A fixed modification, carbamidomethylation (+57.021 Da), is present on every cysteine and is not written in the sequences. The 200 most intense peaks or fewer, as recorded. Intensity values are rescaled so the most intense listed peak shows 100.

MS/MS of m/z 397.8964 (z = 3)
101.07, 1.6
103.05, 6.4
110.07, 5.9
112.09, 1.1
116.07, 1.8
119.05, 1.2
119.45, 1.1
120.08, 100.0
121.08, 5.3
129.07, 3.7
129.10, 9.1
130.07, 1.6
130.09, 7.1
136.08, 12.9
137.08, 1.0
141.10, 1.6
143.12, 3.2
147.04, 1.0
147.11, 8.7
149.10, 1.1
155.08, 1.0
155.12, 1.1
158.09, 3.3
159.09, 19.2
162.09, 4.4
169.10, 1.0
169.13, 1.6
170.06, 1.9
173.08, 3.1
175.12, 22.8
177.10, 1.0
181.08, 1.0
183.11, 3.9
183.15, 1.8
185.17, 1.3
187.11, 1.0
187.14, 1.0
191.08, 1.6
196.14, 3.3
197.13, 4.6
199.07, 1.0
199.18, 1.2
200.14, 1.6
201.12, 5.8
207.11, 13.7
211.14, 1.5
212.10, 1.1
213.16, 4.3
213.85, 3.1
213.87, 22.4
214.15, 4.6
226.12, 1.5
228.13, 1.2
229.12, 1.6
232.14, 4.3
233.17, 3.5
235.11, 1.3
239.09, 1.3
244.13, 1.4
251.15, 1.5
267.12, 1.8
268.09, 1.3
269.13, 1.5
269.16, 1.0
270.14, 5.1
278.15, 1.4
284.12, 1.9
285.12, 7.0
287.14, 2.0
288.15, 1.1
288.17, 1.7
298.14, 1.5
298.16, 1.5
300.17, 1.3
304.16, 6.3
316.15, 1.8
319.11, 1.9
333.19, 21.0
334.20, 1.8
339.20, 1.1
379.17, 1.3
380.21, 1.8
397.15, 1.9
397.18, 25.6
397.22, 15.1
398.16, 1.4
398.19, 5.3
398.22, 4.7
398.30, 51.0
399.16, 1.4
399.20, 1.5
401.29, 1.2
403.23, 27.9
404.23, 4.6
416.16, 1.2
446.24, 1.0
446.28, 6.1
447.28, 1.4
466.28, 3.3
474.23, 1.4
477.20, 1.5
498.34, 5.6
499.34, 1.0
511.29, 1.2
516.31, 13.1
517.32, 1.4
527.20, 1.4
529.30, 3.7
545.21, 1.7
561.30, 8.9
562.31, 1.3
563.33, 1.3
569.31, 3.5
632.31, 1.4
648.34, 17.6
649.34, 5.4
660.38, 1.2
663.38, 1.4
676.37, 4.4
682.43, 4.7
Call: DKITAFIVER, 0.99
Modified residues: none
Chemical formula: C54H90N14O16
Calculated monoisotopic mass: 1190.6659 Da
Error: +1.2 ppm
Matched intensity: 32%
Neutral mass: 1190.667 Da
Order taken from the database: D1-K2, I3-A5
Fragment ions: 112.09 immonium R-NH3, 120.08 immonium F, 121.08 immonium F isotope, 158.09 y1-NH3+, 175.12 y1+, 226.12 b2-H2O+, 244.13 b2+, 287.14 y2-NH3+, 304.16 y2+, 339.20 b3-H2O+, 403.23 y3+, 404.23 y3+ isotope, 511.29 b5-H2O+, 516.31 y4+, 517.32 y4+ isotope, 529.30 b5+, 663.38 y5+, 676.37 b6+

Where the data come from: Conditions of this sample: material: SDS-PAGE gel band of immunoprecipitate; treatment: immunoprecipitation with monoclonal antibody; extract: antibody pull-down, in-gel digest. enzyme=trypsin. Frag. method: HCD.